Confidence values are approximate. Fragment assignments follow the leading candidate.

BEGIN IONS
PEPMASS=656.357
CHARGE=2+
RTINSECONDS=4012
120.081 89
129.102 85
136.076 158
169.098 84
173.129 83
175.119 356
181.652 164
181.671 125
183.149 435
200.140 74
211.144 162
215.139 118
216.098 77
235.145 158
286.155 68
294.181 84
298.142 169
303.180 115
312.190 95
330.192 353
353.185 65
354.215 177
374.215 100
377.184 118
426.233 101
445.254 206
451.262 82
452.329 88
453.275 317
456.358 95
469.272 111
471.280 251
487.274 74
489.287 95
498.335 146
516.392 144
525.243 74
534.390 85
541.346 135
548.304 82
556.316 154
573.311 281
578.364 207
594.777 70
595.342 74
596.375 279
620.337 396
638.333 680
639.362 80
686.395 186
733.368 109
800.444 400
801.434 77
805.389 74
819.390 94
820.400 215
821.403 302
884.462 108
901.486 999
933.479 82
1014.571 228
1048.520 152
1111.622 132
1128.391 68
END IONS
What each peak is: 175.119 (y1) | 286.155 (y2-NH3) | 294.181 (int(PIT-H2O)) | 298.142 (b3) | 303.180 (y2) | 312.190 (int(PIT)) | 374.215 (y3) | 426.233 (int(PITN)) | 445.254 (y4) | 556.316 (y10 2+) | 573.311 (y5) | 686.395 (y6) | 800.444 (y7) | 884.462 (y8-NH3) | 901.486 (y8) | 1014.571 (y9) | 1111.622 (y10)
Peptide call: [Acetyl]-SAPITNLQAAQR
Confidence: near certain
Intensity explained: 34%
Protein match: Uncharacterized protein Rv2012 (Rv2012, P9WLM3)
Position in protein: 22-33
Observed mass: 1310.699 Da

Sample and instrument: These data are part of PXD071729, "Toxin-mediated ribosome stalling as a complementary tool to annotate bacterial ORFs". Sample organism: Mycobacterium tuberculosis H37Rv. The digestion used trypsin. Spectra from Orbitrap Eclipse.